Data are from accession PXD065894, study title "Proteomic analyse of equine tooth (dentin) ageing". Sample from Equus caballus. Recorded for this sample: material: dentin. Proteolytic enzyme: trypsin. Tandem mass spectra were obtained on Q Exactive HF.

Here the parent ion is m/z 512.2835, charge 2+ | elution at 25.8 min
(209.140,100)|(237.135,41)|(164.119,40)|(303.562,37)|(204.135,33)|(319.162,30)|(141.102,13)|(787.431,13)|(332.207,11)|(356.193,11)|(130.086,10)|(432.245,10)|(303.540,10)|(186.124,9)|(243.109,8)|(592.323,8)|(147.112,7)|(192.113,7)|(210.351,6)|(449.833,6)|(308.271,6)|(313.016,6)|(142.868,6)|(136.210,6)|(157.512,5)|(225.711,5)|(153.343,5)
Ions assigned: 204.135 is y1 +K(cam), 319.162 is y2 +D, 432.245 is y3 +I, 787.431 is y6 +LNQ, 237.135 is b2 +HV, 592.323 is b5 +LNQ, 186.124 is y1-H2O, 332.207 is b3-H2O, 209.140 is a2, 243.109 is int(NQ), 356.193 is int(LNQ)
Ranked matches:
  HVLNQIDK(cam) (40%)
  HVLNQID(cam)K (30%)